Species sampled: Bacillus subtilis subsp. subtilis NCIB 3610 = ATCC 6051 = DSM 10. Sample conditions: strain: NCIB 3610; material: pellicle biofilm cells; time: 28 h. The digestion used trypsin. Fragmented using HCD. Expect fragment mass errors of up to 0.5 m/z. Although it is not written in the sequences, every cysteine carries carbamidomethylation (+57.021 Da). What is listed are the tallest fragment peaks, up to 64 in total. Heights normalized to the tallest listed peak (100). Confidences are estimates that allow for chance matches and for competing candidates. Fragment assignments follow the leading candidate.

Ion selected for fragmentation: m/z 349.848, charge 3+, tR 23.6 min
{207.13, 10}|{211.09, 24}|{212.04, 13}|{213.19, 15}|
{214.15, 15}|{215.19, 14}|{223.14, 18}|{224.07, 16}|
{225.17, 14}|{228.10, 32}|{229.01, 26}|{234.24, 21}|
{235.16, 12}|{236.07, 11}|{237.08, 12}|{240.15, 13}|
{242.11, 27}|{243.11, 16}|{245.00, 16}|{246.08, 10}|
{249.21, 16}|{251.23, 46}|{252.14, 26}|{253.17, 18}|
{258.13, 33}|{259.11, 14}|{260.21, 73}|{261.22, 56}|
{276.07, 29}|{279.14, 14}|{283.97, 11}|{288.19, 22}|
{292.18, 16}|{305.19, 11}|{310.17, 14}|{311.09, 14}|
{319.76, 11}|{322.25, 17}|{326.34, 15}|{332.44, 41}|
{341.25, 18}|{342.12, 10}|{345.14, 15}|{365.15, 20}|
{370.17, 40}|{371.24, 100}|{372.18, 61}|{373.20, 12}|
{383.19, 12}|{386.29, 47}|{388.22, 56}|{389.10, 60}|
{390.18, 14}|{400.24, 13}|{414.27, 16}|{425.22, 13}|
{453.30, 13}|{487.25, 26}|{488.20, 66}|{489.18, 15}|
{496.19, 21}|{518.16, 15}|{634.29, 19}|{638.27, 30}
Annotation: 276.07 y2, 386.29 y6 2+ or a3, 389.10 y3, 390.18 y3 iso1, 414.27 b3, 634.29 y5
Candidate: YLHNMIEK
Match confidence: highly likely, 90%
Alternatives: none close
Calculated monoisotopic mass: 1046.5219 Da | Backbone bonds with an ion: 3 of 7 | From protein: Uncharacterized oxidoreductase YvaG (yvaG, O32229) | Protein's organism: Bacillus subtilis | Order not fixed by the main ion series: Y1-H3, N4-M5, E7-K8